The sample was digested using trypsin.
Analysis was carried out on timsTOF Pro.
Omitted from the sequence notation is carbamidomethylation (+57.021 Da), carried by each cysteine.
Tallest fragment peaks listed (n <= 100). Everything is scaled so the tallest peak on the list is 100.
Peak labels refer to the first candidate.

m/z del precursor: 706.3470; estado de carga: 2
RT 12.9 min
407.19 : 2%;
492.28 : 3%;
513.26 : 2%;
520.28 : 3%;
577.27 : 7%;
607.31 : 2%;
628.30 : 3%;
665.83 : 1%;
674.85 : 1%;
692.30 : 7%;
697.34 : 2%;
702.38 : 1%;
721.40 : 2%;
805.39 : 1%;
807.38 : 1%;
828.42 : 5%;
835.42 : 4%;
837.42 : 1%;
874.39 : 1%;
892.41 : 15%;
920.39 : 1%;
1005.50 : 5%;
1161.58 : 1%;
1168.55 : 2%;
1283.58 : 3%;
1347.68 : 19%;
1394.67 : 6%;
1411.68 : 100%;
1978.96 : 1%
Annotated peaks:
407.19: b(3)
492.28: a(4)
520.28: b(4)
577.27: y(5)
607.31: b(5)
628.30: y(6)-CH4SO
692.30: y(6)
697.34: precursor-H2O^2
702.38: b(6)-H2O
805.39: y(7)
828.42: y(8)-CH4SO
835.42: b(7)
874.39: y(8)-H2O
892.41: y(8)
1005.50: y(9)
1168.55: y(10)
1283.58: y(11)
1411.68: precursor
Sequence: KDYISIDSPM[Oxidation]AR
Reliability: near certain, 99%
Next best: none found
PTMs: oxidation on M10
Error: -1.3 ppm
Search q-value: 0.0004
Neutral mass: 1410.679 Da